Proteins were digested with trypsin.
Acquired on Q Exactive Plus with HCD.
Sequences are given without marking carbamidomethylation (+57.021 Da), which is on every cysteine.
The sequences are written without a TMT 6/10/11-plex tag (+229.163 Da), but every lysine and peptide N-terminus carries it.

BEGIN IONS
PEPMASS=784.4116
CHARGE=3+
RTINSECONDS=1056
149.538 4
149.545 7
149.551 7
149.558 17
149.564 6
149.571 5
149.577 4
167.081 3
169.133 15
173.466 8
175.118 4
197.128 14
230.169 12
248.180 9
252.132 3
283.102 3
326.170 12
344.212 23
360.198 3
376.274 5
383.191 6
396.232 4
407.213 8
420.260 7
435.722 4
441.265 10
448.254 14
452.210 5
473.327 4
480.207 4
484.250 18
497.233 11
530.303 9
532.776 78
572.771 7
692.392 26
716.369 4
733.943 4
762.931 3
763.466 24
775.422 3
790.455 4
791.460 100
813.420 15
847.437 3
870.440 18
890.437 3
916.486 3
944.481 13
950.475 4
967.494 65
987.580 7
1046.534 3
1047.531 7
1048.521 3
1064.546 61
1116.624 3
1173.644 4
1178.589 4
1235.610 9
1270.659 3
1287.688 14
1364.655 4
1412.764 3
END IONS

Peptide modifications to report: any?
None to report.

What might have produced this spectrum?
1) NPPPGVPVEGNPPGPGEGLGQR (prob. 0.99)

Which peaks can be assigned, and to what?
y(1) (175.118), y(3) (360.198), y(5) (530.303), y(7) (716.369), y(8) (813.420), y(8)++ (407.213), y(9) (870.440), y(9)++ (435.722), y(10) (967.494), y(10)++ (484.250), y(11) (1064.546), y(11)++ (532.776), y(12) (1178.589), y(13) (1235.610), y(14) (1364.655), b(1) (344.212), b(2) (441.265), b(5) (692.392), b(6) (791.460), b(8) (987.580), b(9) (1116.624), b(10) (1173.644), b(11) (1287.688), y(10)-NH3 (950.475), y(11)-H2O (1046.534), b(11)-NH3 (1270.659), a(6) (763.466), internal VP-CO (169.133), internal VP (197.128), internal PPG (252.132), internal PVE (326.170), internal PVEG (383.191), internal PPPGV (448.254), internal PVEGN (497.233), intact tag (230.169)

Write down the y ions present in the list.
y1, y3, y5, y7, y8, y9, y10, y11, y12, y13 and y14.